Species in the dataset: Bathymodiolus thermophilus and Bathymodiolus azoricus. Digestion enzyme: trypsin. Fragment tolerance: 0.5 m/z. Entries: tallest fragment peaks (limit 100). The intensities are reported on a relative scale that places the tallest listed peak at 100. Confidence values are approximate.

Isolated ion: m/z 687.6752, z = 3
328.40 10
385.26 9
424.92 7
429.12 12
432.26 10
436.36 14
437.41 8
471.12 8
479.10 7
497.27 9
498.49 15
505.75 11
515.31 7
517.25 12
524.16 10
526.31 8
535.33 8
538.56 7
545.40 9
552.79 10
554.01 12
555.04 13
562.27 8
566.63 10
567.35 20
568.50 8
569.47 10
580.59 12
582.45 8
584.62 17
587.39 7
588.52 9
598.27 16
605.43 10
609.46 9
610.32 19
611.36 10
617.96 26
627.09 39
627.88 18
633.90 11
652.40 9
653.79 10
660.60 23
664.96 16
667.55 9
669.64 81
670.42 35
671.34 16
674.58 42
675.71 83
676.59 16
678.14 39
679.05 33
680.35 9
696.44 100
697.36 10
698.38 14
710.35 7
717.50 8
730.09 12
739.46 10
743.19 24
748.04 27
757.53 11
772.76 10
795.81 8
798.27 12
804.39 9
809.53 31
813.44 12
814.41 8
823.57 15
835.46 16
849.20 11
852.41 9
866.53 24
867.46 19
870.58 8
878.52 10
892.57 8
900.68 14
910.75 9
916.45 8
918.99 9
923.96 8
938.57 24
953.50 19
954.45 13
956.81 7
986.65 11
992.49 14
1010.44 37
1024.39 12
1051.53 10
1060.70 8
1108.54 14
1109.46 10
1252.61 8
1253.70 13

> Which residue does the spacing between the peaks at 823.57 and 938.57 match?
A gap of 115.00 fits aspartate (D), residue mass 115.03.

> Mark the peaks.
y3 (436.36), y4 (567.35), y5 (696.44), y6 (809.53), y7 (866.53), y8 (953.50), y9 (1010.44), y9++ (505.75), b7 (710.35), b8 (823.57), b9 (938.57), b10++ (526.31), b11++ (555.04), b13++ (627.09), b15++ (748.04), b16++ (813.44), b17++ (870.58), b14-H2O++ (674.58), y4 isotope (568.50), y5 isotope (697.36), y8 isotope (954.45)

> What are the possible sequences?
TDHVLSGIDLGSGIEMNFR
Estimated confidence: 99%

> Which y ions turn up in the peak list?
y3, y4, y5, y6, y7, y8 and y9.

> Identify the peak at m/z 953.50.
Identity of m/z 953.50: y8 - the last 8 residues (SGIEMNFR), charge 1+.

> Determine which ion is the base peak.
Assignment for m/z 696.44: y5, i.e. the last 5 residues (EMNFR), charge 1+.